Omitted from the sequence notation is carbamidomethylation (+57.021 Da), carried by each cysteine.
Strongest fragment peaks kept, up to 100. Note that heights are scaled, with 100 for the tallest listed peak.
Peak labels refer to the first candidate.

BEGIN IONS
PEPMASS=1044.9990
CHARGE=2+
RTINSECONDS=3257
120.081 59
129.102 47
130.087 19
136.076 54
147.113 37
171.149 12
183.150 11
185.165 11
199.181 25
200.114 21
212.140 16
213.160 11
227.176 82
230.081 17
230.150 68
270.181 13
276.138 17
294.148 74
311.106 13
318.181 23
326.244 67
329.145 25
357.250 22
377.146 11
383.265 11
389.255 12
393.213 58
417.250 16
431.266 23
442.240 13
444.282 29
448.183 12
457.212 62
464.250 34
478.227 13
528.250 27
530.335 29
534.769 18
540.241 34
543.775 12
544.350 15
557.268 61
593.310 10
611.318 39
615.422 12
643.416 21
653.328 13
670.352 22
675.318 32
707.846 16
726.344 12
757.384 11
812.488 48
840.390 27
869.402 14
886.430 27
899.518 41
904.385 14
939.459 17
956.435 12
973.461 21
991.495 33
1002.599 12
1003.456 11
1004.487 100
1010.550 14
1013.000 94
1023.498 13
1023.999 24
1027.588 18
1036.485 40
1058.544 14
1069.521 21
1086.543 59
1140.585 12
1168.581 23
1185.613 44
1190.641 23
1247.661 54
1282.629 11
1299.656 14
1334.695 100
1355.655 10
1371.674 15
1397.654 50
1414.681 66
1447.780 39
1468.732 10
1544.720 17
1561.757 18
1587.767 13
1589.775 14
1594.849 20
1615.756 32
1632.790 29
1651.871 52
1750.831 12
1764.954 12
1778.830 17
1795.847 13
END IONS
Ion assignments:
ion	m/z
imm F	120.081
y(1)-H2O	129.102
y(1)-NH3	130.087
imm Y	136.076
y(1)	147.113
int. IV-CO	185.165
b(1)	200.114
int. IV	213.160
y(2)-CH4SO	230.150
y(2)-H2O	276.138
y(2)	294.148
int. YM(ox)	311.106
int. VND	329.145
int. NDF	377.146
y(3)-CH4SO	393.213
b(3)	442.240
int. NDFA	448.183
y(3)	457.212
y(4)-CH4SO	464.250
b(8)-H2O²⁺	478.227
y(4)	528.250
b(9)-H2O²⁺	534.769
b(4)-NH3	540.241
b(9)²⁺	543.775
b(4)	557.268
b(10)²⁺	593.310
y(5)-CH4SO	611.318
b(5)-NH3	653.328
b(5)	670.352
y(5)	675.318
b(12)²⁺	707.846
y(6)-CH4SO	726.344
b(6)	757.384
y(7)-CH4SO	840.390
b(7)-NH3	869.402
b(7)	886.430
y(7)	904.385
y(8)-CH4SO	939.459
b(8)-NH3	956.435
b(8)	973.461
y(8)	1003.456
prec-CH4SO²⁺	1013.000
prec-NH3²⁺	1036.485
a(9)	1058.544
b(9)-NH3	1069.521
b(9)	1086.543
b(10)-NH3	1168.581
b(10)	1185.613
b(11)-NH3	1282.629
b(11)	1299.656
y(12)-CH4SO	1355.655
b(12)-NH3	1397.654
b(12)	1414.681
y(13)-CH4SO	1468.732
b(13)-NH3	1544.720
b(13)	1561.757
b(14)-NH3	1615.756
b(14)	1632.790
b(15)-NH3	1778.830
b(15)	1795.847
Best match: (carb)-RLEDLSESIVNDFAYM(ox)K - 0.45

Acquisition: Organism: Mus musculus. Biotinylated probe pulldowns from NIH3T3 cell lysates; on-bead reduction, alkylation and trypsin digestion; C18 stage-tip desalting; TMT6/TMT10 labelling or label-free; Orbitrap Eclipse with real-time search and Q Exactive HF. Sample details: strain: NIH3T3; material: cell lysate; extract: biotinylated 20(S)-hydroxycholesterol probe pulldown. The sample was digested using trypsin. Tandem mass spectra were obtained by HCD.